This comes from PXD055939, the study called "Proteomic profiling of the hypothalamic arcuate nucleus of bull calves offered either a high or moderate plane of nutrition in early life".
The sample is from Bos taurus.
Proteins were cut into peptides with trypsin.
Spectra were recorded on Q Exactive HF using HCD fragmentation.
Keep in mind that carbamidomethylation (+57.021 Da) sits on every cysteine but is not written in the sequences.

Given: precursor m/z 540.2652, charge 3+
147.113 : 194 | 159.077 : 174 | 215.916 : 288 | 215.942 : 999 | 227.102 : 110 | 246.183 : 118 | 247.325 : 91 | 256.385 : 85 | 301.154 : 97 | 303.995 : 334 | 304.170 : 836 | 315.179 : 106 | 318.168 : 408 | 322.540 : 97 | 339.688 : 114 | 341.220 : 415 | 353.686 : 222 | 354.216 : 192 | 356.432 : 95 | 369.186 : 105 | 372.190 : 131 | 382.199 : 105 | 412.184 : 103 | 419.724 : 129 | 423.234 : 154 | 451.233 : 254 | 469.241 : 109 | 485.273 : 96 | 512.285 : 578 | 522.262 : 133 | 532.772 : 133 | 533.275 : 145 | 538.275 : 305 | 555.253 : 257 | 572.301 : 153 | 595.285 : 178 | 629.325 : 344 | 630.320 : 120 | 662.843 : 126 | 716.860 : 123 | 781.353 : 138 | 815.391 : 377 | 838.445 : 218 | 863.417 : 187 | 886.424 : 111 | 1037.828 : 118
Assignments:
m/z 147.113: y1 +K
m/z 246.183: y2 +V
m/z 838.445: y7
m/z 419.724: y7++
m/z 532.772: y9++ +PE
m/z 716.860: y12++ +PRD
m/z 555.253: b5
m/z 781.353: b7 +PE
m/z 485.273: y4-H2O
m/z 159.077: a2
m/z 533.275: y9++ isotope
Peptide matches: {"GEPRDPEPTHQEVK": "90%"}
PTMs: none | Formula: C68H107N21O25 | Calculated mass: 1617.7747 Da | Cleavages seen: 5 of 13 | Taxon: Bos taurus | Measured neutral mass: 1617.774 Da | Residues the ladder does not order: G1-E2, P3-D5, P6-E7, P8-E12